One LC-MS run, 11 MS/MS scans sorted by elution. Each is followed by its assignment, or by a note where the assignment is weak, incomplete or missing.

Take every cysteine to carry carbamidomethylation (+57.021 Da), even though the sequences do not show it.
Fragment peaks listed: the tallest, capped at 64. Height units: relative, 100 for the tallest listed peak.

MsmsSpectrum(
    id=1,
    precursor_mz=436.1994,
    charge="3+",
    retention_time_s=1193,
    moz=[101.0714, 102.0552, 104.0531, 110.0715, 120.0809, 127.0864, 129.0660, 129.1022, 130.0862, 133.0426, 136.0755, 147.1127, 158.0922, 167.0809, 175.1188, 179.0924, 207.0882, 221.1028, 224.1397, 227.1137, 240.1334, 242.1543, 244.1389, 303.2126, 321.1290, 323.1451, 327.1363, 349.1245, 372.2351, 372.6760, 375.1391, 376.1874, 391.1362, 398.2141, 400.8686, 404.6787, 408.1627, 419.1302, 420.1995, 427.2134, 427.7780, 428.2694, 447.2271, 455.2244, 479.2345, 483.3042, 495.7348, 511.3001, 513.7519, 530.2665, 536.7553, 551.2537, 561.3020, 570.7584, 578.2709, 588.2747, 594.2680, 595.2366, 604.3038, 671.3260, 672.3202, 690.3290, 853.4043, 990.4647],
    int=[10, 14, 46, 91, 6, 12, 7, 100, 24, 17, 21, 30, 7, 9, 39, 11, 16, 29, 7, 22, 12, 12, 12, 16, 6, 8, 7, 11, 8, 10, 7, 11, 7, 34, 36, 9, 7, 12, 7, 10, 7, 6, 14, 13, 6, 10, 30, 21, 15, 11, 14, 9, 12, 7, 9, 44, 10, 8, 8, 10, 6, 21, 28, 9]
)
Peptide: MGQHYEEEKR
Reliability: 0.99
Modifications: none
Molecular formula: C54H83N17O19S
Monoisotopic mass: 1305.5772 Da
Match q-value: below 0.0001
Matched peaks: 101.0714 = immonium Q | 102.0552 = immonium E | 104.0531 = immonium M | 110.0715 = immonium H | 136.0755 = immonium Y | 158.0922 = y1-NH3 | 175.1188 = y1 | 303.2126 = y2 | 323.1451 = int. GQH | 495.7348 = y7^2 | 551.2537 = y8-NH3^2 | 561.3020 = y4 | 588.2747 = y9^2 | 853.4043 = y6 | 990.4647 = y7

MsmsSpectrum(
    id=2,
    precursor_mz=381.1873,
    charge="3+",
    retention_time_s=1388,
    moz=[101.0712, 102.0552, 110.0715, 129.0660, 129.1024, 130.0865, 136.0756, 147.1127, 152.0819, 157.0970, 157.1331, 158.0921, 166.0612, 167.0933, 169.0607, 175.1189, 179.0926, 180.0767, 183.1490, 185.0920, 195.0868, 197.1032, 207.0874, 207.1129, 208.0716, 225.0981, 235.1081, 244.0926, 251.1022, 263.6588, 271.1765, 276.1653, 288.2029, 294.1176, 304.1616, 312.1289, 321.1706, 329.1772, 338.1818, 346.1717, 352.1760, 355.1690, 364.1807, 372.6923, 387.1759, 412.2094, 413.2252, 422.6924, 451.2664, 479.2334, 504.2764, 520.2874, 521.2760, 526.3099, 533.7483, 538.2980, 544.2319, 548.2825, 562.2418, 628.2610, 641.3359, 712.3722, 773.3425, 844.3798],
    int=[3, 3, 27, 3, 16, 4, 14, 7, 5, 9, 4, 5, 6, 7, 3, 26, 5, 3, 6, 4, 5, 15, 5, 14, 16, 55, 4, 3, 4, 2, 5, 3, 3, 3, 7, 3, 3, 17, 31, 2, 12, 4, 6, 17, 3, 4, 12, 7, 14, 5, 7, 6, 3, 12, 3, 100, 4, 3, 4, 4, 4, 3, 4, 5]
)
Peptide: no peptide assigned

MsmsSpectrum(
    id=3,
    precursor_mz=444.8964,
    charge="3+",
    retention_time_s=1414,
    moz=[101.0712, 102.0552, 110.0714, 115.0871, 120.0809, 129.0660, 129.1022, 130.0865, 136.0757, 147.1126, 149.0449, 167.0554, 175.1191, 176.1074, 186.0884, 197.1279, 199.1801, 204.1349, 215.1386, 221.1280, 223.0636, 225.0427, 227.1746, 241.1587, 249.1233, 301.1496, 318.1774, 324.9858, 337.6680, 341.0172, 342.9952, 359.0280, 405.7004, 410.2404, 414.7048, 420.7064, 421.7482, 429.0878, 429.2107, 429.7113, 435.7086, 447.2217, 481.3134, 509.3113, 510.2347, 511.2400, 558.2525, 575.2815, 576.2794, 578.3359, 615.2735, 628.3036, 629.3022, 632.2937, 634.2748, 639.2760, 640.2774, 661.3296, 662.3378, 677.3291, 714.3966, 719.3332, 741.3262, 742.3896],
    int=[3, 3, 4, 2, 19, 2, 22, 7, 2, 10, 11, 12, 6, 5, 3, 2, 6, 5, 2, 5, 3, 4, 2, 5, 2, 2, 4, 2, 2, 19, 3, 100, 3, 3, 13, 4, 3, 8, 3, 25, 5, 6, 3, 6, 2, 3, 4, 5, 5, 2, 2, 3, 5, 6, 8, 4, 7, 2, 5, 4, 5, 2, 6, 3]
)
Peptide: ELKGVSSGQENGK
Reliability: 0.99
Modifications: none
Molecular formula: C54H93N17O22
Monoisotopic mass: 1331.6681 Da
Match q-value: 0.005
Matched peaks: 101.0712 = immonium Q | 102.0552 = a1 | 129.1022 = y1-H2O | 130.0865 = y1-NH3 | 147.1126 = y1 | 204.1349 = y2 | 215.1386 = a2 | 301.1496 = y3-NH3 | 318.1774 = y3 | 410.2404 = b4-H2O | 429.2107 = y4-H2O | 447.2217 = y4 | 509.3113 = b5-H2O | 558.2525 = y5-NH3 | 575.2815 = y5 | 615.2735 = y6-NH3 | 632.2937 = y6 | 719.3332 = y7

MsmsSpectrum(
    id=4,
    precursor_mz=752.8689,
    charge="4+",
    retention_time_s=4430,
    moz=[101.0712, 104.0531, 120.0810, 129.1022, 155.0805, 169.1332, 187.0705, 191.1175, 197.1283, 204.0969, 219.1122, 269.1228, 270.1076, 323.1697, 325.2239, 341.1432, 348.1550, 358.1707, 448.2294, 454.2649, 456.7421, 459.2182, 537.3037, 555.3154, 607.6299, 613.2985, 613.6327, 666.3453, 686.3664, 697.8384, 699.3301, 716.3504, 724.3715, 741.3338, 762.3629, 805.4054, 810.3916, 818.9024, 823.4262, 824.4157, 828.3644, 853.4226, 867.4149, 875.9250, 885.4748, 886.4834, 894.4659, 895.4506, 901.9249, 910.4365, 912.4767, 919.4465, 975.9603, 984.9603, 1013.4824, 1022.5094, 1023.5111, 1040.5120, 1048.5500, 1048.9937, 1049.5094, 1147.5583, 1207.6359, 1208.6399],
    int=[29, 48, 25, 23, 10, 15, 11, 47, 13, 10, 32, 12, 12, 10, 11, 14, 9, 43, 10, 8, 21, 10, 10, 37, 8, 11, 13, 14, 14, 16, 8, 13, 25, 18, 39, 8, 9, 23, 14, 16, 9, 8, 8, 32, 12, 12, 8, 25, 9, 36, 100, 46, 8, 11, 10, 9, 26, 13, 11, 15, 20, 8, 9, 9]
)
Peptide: AFEGQAHSGKGPAGVELNSMQPVKETPGNA
Reliability: 0.99
Modifications: none
Molecular formula: C128H202N38O44S
Monoisotopic mass: 3007.4458 Da
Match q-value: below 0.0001
Matched peaks: 101.0712 = immonium Q | 104.0531 = immonium M | 120.0810 = immonium F | 155.0805 = int. GP | 169.1332 = int. PV-CO | 187.0705 = y2-NH3 | 191.1175 = a2 | 197.1283 = int. PV | 204.0969 = y2 | 219.1122 = b2 | 269.1228 = int. PGN | 325.2239 = int. PVK | 341.1432 = y4-NH3 | 348.1550 = b3 | 358.1707 = y4 | 448.2294 = y9-NH3^2 | 454.2649 = int. PVKE | 456.7421 = y9^2 | 459.2182 = y5 | 555.3154 = int. PVKET | 613.2985 = b19^3 | 613.6327 = b19^3 13C | 697.8384 = b15^2 | 699.3301 = y7-NH3 | 716.3504 = y7 | 741.3338 = b7 | 762.3629 = b16^2 | 810.3916 = b17-NH3^2 | 818.9024 = b17^2 | 828.3644 = b8 | 867.4149 = b18-NH3^2 | 875.9250 = b18^2 | 894.4659 = y9-H2O | 895.4506 = y9-NH3 | 910.4365 = b19-H2O^2 | 912.4767 = y9 | 919.4465 = b19^2 | 975.9603 = b20-H2O^2 | 984.9603 = b20^2 | 1013.4824 = b10 | 1023.5111 = y10-NH3 | 1048.9937 = b21^2

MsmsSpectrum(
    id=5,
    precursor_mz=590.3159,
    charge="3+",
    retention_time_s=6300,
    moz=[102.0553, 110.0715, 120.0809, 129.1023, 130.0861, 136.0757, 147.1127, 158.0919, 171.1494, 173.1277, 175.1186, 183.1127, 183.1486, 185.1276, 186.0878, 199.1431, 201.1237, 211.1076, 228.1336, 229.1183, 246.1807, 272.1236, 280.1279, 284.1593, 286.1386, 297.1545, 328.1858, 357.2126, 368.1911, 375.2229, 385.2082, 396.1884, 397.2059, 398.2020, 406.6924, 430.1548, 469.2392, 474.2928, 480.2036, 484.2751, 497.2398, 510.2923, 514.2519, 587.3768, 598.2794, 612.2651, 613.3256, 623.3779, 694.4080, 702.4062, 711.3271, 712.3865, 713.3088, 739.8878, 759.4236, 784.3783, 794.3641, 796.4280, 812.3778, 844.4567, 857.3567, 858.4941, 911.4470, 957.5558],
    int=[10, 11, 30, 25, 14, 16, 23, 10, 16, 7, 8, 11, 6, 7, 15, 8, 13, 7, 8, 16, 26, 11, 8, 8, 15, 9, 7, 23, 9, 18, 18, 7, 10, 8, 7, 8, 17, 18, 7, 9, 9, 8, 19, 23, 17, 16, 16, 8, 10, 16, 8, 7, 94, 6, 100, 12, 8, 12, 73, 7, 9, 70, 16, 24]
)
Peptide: unassigned

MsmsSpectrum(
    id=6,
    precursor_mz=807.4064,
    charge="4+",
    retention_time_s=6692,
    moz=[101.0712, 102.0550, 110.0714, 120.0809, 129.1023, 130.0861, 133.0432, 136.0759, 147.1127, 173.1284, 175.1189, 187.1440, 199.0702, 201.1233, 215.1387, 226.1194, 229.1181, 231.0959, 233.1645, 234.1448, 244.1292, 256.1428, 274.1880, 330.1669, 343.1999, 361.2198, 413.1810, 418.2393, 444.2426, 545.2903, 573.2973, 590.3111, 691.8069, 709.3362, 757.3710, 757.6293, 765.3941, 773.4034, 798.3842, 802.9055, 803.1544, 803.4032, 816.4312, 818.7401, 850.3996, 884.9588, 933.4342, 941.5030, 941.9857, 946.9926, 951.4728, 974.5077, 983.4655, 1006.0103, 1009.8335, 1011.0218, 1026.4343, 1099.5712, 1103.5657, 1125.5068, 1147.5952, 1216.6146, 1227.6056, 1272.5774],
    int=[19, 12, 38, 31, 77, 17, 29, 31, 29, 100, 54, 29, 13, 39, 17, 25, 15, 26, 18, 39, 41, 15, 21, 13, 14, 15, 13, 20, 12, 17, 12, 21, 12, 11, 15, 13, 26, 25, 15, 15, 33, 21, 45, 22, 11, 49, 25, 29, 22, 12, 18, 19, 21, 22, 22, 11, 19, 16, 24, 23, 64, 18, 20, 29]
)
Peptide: SIDKTEVCPWEIHSQSLLEDENRLISK
Reliability: 0.99
Modifications: only the fixed ones
Molecular formula: C139H224N38O48S
Monoisotopic mass: 3225.5976 Da
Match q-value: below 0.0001
Matched peaks: 101.0712 = immonium Q | 102.0550 = immonium E | 110.0714 = immonium H | 129.1023 = y1-H2O | 130.0861 = y1-NH3 | 133.0432 = immonium C(cam) | 147.1127 = y1 | 173.1284 = a2 | 201.1233 = b2 | 229.1181 = int. ID | 231.0959 = int. TE | 234.1448 = y2 | 244.1292 = int. DK | 330.1669 = int. TEV | 413.1810 = int. PWE | 444.2426 = b4 | 545.2903 = b5 | 590.3111 = y15^3 | 757.3710 = y25^4 | 765.3941 = y19^3 | 773.4034 = b7 | 798.3842 = b13^2 | 802.9055 = precursor-H2O^4 | 803.1544 = precursor-NH3^4 | 803.4032 = precursor-NH3^4 13C | 816.4312 = y14^2 | 818.7401 = y20^3 | 884.9588 = y15^2 | 933.4342 = b8 | 941.5030 = y16^2 | 1103.5657 = y9 | 1147.5952 = y19^2 | 1227.6056 = y20^2

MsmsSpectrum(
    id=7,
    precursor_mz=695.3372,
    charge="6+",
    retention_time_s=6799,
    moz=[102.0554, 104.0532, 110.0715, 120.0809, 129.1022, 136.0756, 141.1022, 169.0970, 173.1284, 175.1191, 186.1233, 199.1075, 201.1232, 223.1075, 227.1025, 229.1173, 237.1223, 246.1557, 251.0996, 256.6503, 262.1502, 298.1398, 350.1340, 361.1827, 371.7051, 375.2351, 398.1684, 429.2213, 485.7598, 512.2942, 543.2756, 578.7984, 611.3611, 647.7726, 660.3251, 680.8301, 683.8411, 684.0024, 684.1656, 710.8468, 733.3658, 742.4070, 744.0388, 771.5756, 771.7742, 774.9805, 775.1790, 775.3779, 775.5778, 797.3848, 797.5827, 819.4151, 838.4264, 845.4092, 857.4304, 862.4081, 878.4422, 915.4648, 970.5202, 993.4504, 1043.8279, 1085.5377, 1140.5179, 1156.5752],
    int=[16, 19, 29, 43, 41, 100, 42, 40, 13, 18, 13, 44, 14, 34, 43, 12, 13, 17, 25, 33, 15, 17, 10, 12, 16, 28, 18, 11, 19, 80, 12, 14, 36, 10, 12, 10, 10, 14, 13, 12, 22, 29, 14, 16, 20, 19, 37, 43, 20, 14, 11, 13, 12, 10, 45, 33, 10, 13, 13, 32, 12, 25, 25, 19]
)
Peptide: APEPNNHTEYASIETGKVPRPEDTLTYADLDMVHLSR
Reliability: 0.90
Modifications: none
Molecular formula: C180H280N50O62S
Monoisotopic mass: 4166.0015 Da
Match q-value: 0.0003
Matched peaks: 102.0554 = immonium E | 104.0532 = immonium M | 110.0715 = immonium H | 136.0756 = immonium Y | 141.1022 = a2 | 169.0970 = b2 | 173.1284 = int. SI-CO | 175.1191 = y1 | 186.1233 = int. GK | 199.1075 = int. PE-CO | 201.1232 = int. SI | 227.1025 = int. PE | 229.1173 = int. DL | 256.6503 = y4^2 | 262.1502 = y2 | 298.1398 = b3 | 350.1340 = int. YAD | 371.7051 = y6^2 | 375.2351 = y3 | 429.2213 = y7^2 | 485.7598 = y8^2 | 512.2942 = y4 | 543.2756 = y9^2 | 578.7984 = y10^2 | 611.3611 = y5 | 647.7726 = b12-NH3^2 | 660.3251 = y11^2 | 710.8468 = y12^2 | 742.4070 = y6 | 819.4151 = y21^3 | 838.4264 = y22^3 | 857.4304 = y7 | 970.5202 = y8 | 1085.5377 = y9 | 1156.5752 = y10

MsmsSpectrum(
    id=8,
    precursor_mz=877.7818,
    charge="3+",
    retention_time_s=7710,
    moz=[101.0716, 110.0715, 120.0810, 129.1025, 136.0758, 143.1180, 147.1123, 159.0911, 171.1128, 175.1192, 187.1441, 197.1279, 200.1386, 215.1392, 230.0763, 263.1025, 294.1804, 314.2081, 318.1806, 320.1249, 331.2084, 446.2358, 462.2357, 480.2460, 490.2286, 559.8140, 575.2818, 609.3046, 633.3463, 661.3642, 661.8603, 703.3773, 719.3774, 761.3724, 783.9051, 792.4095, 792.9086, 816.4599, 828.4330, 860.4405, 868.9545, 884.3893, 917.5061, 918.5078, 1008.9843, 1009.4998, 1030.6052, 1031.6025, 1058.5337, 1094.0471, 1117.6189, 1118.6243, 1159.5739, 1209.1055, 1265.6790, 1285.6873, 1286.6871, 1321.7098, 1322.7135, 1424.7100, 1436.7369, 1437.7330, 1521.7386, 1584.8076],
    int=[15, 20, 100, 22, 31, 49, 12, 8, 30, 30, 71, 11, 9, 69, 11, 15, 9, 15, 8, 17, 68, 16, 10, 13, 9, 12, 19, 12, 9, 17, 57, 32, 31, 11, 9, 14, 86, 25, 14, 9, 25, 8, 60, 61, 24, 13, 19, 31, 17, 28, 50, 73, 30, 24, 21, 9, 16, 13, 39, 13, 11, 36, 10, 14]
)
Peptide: TLVMAVYDFDRFSKHDIIGEFK
Reliability: 0.90
Modifications: none
Molecular formula: C122H183N29O34S
Monoisotopic mass: 2630.3203 Da
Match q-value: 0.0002
Matched peaks: 110.0715 = immonium H | 120.0810 = immonium F | 129.1025 = y1-H2O | 136.0758 = immonium Y | 147.1123 = y1 | 187.1441 = a2 | 197.1279 = b2-H2O | 215.1392 = b2 | 294.1804 = y2 | 314.2081 = b3 | 462.2357 = y4-H2O | 480.2460 = y4 | 1008.9843 = y16^2 | 1058.5337 = y17^2 | 1094.0471 = y18^2 | 1159.5739 = y19^2 | 1209.1055 = y20^2

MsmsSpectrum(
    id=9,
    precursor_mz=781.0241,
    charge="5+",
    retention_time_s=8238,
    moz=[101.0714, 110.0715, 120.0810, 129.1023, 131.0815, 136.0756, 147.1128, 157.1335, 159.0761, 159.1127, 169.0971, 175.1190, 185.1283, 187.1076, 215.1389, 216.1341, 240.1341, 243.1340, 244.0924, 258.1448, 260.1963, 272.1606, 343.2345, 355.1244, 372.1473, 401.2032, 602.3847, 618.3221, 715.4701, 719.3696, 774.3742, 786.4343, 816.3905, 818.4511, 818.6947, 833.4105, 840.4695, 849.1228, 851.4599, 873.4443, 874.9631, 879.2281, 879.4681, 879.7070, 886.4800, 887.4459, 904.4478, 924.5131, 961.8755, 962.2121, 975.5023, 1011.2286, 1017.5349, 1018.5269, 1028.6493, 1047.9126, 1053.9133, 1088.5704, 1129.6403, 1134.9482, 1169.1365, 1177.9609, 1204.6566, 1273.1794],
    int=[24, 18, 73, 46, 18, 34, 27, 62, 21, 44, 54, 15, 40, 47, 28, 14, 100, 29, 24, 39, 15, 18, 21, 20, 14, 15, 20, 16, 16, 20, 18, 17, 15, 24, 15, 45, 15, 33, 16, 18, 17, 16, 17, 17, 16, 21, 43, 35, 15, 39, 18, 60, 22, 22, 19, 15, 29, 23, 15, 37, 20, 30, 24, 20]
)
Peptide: VSALEDQQFLIIHATADEKIHFQHTAELITQLIK
Reliability: 0.90
Modifications: none
Molecular formula: C177H282N46O53
Monoisotopic mass: 3900.0785 Da
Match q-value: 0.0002
Matched peaks: 101.0714 = immonium Q | 110.0715 = immonium H | 120.0810 = immonium F | 129.1023 = y1-H2O | 147.1128 = y1 | 159.1127 = a2 | 169.0971 = b2-H2O | 187.1076 = b2 | 240.1341 = b3-H2O | 258.1448 = b3 | 260.1963 = y2 | 272.1606 = int. SAL | 401.2032 = int. SALE | 602.3847 = y5 | 715.4701 = y6 | 886.4800 = y23^3 | 961.8755 = y25^3 | 962.2121 = y25^3 13C

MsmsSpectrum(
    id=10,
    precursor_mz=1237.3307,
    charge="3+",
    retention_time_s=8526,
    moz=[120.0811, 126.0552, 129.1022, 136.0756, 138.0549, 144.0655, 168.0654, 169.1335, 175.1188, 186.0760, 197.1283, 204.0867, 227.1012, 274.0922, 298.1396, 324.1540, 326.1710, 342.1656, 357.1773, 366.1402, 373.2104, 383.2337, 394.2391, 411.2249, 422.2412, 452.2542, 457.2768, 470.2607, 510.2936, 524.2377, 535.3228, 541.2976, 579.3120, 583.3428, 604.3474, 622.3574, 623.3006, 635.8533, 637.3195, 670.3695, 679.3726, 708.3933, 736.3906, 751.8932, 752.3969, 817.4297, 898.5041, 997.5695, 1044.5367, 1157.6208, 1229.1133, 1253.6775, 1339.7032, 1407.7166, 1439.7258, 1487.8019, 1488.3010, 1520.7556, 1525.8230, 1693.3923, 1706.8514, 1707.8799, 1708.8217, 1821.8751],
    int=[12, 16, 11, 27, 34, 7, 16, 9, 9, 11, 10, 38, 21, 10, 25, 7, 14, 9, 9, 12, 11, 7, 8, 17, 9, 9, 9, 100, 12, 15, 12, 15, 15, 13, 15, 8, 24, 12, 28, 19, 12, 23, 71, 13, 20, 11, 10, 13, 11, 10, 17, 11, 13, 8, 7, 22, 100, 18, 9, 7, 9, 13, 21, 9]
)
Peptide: VPEPEAIPPNILSYLVTGISVNCAYTSKILPPEK
Reliability: 0.90
Modifications: only the fixed ones
Molecular formula: C170H273N39O51S
Monoisotopic mass: 3708.9688 Da
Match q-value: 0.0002
Matched peaks: 129.1022 = y1-H2O | 136.0756 = immonium Y | 169.1335 = a2 | 197.1283 = b2 | 298.1396 = int. PEA | 324.1540 = int. PEP | 326.1710 = b3 | 373.2104 = y3 | 411.2249 = int. PEAI | 422.2412 = int. IPPN | 452.2542 = y4-H2O | 470.2607 = y4 | 524.2377 = int. PEPEA | 535.3228 = int. PPNIL | 583.3428 = y5 | 622.3574 = int. PPNILS | 623.3006 = b6 | 637.3195 = int. PEPEAI | 708.3933 = a7 | 736.3906 = b7 | 751.8932 = y13-H2O^2 | 752.3969 = y13-H2O^2 13C | 1044.5367 = b10 | 1157.6208 = b11 | 1253.6775 = b12-NH3 | 1487.8019 = y27^2 | 1520.7556 = y13

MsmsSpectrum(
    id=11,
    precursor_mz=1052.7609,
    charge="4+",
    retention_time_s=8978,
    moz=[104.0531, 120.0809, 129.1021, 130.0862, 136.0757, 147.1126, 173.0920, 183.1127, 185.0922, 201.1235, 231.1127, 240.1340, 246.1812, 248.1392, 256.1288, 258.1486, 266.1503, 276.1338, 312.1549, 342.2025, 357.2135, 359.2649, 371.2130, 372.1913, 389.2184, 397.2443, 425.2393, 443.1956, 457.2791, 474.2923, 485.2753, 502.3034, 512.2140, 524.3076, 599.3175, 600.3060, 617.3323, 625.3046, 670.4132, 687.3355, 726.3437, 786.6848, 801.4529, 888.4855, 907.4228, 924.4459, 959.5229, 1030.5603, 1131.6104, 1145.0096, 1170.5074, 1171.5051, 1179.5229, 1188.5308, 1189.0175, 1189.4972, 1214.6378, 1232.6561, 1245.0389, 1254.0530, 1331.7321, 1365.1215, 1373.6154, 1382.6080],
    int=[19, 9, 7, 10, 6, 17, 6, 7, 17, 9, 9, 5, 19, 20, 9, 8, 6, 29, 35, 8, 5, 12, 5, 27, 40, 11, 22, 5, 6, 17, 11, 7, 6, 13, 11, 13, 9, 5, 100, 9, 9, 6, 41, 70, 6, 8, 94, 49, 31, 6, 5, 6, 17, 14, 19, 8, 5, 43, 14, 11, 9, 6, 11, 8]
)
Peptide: QFLLDSGYFSDNILCHFCASMISGLVTTAASMPVDIVK
Reliability: 0.99
Modifications: only the fixed ones
Molecular formula: C187H291N45O57S4
Monoisotopic mass: 4207.0138 Da
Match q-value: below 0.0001
Matched peaks: 104.0531 = immonium M | 120.0809 = immonium F | 129.1021 = y1-H2O | 130.0862 = y1-NH3 | 136.0757 = immonium Y | 147.1126 = y1 | 173.0920 = int. TA | 183.1127 = int. IS-H2O | 201.1235 = int. IS | 246.1812 = y2 | 248.1392 = a2 | 276.1338 = b2 | 312.1549 = int. PVD | 342.2025 = int. LLD | 357.2135 = int. SGLV | 359.2649 = y3 | 372.1913 = b3-NH3 | 389.2184 = b3 | 425.2393 = int. PVDI | 443.1956 = int. MPVD | 474.2923 = y4 | 485.2753 = b4-NH3 | 502.3034 = b4 | 524.3076 = int. PVDIV | 599.3175 = b5-H2O | 600.3060 = b5-NH3 | 617.3323 = b5 | 670.4132 = y6 | 687.3355 = b6-NH3 | 801.4529 = y7 | 888.4855 = y8 | 907.4228 = b8-NH3 | 924.4459 = b8 | 959.5229 = y9 | 1030.5603 = y10 | 1131.6104 = y11 | 1145.0096 = b19^2 | 1179.5229 = b20-H2O^2 | 1188.5308 = b20^2 | 1214.6378 = y12-H2O | 1232.6561 = y12 | 1245.0389 = b21-H2O^2 | 1254.0530 = b21^2 | 1331.7321 = y13 | 1373.6154 = b24-H2O^2 | 1382.6080 = b24^2

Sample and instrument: The sample was taken from Mus musculus. Sample conditions: genotype: wild type; material: forebrain; extract: integral membrane fraction (carbonate-extracted); time: adult. Peptides were produced with trypsin as the protease.